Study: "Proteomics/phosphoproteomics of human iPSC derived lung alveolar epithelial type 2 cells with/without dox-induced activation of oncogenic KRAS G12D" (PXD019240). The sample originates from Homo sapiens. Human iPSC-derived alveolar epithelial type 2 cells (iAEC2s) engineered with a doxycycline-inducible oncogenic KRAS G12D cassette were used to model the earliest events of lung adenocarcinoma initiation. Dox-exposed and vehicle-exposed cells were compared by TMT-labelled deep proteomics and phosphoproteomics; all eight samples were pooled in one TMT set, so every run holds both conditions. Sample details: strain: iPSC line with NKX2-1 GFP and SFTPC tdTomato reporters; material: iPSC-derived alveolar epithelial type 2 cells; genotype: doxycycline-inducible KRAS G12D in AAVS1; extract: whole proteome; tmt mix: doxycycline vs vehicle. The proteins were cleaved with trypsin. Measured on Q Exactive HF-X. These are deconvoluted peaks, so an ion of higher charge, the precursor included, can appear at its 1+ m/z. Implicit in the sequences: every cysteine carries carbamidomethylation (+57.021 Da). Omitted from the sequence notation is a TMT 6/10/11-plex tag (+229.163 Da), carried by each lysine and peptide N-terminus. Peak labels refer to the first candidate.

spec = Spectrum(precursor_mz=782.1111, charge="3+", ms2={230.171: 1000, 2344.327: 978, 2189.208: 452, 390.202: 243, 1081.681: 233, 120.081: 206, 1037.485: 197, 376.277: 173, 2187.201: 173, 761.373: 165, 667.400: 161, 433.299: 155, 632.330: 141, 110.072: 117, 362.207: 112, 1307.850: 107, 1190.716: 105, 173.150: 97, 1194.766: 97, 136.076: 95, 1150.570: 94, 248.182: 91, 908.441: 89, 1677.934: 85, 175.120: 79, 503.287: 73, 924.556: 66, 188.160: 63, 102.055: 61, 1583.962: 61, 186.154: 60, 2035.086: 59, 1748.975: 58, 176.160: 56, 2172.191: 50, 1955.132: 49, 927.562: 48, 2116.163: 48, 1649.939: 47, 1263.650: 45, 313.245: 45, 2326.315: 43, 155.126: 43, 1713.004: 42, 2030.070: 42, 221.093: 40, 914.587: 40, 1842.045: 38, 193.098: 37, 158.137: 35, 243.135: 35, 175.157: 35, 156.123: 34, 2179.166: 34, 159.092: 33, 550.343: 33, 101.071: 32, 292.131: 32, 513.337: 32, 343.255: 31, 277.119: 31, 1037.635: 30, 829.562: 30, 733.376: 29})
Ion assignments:
immonium E 102.055
immonium F 120.081
immonium Y 136.076
intact tag 230.171
int. AYG 292.131
a1 362.207
y1 376.277
b1 390.202
y2 433.299
b2 503.287
b3 632.330
y4 667.400
a4 733.376
b4 761.373
b5 908.441
b6 1037.485
y6 1081.681
b7 1150.570
y7 1194.766
b8 1263.650
y8 1307.850
y10 1583.962
a10 1649.939
b10 1677.934
y11 1713.004
b11 1748.975
y12 1842.045
y13 1955.132
prec 2344.327
First choice: CLEEFELLGKAYGK [high, 99%]
Mods: only the fixed ones
Calculated mass: 2343.3117 Da
Error: -0.1 ppm
Matched intensity: 68%
Bond coverage: 12 of 13
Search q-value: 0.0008
Order not fixed by the main ion series: G9-K10